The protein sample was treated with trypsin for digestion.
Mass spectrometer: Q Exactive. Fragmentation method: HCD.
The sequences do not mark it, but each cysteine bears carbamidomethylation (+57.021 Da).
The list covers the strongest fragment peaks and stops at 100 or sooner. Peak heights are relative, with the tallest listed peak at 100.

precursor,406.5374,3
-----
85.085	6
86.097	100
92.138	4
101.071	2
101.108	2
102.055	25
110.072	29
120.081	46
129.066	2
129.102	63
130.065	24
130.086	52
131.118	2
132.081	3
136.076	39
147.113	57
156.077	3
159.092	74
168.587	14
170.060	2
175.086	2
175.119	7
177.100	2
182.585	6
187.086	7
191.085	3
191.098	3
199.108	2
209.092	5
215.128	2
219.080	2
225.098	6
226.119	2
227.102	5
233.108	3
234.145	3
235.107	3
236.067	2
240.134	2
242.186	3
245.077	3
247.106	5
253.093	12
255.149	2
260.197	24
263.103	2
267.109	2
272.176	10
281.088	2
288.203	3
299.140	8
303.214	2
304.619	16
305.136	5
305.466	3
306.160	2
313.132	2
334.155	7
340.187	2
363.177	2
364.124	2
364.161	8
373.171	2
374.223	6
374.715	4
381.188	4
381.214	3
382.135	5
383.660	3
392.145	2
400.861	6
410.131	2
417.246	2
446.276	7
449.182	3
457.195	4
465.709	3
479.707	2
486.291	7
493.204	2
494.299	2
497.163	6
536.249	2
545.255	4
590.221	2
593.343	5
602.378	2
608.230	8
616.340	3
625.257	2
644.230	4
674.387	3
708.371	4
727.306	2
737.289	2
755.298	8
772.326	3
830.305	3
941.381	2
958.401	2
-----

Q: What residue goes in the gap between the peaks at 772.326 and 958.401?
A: Gap of 186.075 observed, consistent with residue mass 186.079 for tryptophan (W).

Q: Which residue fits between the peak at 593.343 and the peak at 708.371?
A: A difference of 115.028 is observed; it matches aspartate (D), residue mass 115.027.

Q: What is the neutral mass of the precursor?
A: Computed: 1216.590 Da. Method: (m/z − 1.00728) × 3.

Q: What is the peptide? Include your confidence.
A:
  KDHEDFWIK (prob. 99%)

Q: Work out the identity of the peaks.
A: {"imm L/I": 86.097, "imm W": 159.092, "y_1-H2O": 129.102, "y_1": 147.113, "y_1-NH3": 130.086, "imm F": 120.081, "imm H": 110.072, "imm E": 102.055, "y_2": 260.197, "b_5-NH3 2+": 304.619, "int. DH": 253.093, "b_5-NH3": 608.230, "b_6-NH3": 755.298, "b_3-NH3": 364.161, "y_3": 446.276, "int. FW": 334.155, "b_3-NH3 2+": 182.585, "prec-NH3 3+": 400.861, "int. DHED": 497.163, "int. DH-CO": 225.098, "b_2-NH3": 227.102, "y_4": 593.343, "int. DHE": 382.135, "b_4-NH3 2+": 247.106, "b_3": 381.188, "y_5": 708.371, "y_8 2+": 545.255, "int. ED": 245.077, "b_3 2+": 191.098, "b_6": 772.326, "int. DF-CO": 235.107, "int. DFW": 449.182, "y_2-H2O": 242.186, "int. FW-CO": 306.160, "b_4-NH3": 493.204, "int. EDF": 392.145, "b_7": 958.401, "b_3-H2O": 363.177, "b_7 2+": 479.707, "b_2-H2O": 226.119, "b_5 2+": 313.132, "b_7-NH3": 941.381, "b_5": 625.257, "b_8 2+": 536.249, "int. HE": 267.109, "int. DHE-H2O": 364.124, "int. DF": 263.103, "a_1": 101.108, "y_3-NH3 2+": 215.128}

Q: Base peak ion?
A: m/z 86.097 is imm L/I: the immonium ion of leucine or isoleucine.

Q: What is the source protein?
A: DUF438 domain-containing protein (Cthe_1509, A3DFK8, Acetivibrio thermocellus), residues 357 to 365 (shared; other genes: 1).